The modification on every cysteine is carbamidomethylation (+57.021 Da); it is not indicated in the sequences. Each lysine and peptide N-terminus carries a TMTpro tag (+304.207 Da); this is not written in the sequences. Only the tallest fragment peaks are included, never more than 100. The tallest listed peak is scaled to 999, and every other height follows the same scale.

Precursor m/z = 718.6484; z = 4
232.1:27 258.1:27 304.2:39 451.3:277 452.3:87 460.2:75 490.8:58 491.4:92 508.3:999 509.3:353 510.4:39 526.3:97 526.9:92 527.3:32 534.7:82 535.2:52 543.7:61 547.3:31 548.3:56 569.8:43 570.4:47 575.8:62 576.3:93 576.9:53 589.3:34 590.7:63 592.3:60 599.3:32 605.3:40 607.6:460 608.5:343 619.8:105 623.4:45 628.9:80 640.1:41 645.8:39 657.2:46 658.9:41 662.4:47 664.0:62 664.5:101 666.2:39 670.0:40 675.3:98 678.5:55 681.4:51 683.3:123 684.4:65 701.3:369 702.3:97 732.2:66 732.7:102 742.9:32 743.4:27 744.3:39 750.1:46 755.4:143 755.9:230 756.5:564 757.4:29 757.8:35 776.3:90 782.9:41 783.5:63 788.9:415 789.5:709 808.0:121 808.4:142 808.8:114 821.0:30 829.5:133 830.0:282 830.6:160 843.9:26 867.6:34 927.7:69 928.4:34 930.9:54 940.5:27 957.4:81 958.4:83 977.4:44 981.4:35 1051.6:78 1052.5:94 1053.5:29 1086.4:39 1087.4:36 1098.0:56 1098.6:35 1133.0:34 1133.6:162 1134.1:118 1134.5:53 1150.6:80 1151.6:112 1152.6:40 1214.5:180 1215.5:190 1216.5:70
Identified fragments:
* 451.3 = y1
* 452.3 = y1 isotope
* 491.4 = b1
* 508.3 = y2
* 509.3 = y2 isotope
* 592.3 = b2
* 607.6 = y3
* 678.5 = y4
* 755.4 = b3
* 756.5 = b10++
* 830.0 = y13++
* 957.4 = b5
* 958.4 = y15++
* 1086.4 = b6
* 1133.6 = b17++
* 1214.5 = b7
Candidate sequences:
* WTYDSEQPLSTQLVQLAVGK (prob. 0.99)
Mods: only the fixed ones | Calculated monoisotopic mass: 2870.5675 Da | Precursor error: -1.0 ppm | Matched intensity: 36% | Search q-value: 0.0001 | Protein: Aminopeptidase N (KY5_1178, A0A291Q3X4) | Position in protein: 225-244 | Protein's organism: Streptomyces formicae | Residues whose order the peaks leave open: D4-S5, P8-S10, T11-L16

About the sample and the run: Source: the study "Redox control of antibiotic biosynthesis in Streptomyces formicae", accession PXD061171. Sample origin: Streptomyces formicae. Sample conditions: material: whole-cell biomass; medium: SFM agar; time: 5 days growth. The digesting enzyme was trypsin. Run on Orbitrap Eclipse, fragmented with CID. Expect fragment mass errors of up to 0.5 m/z.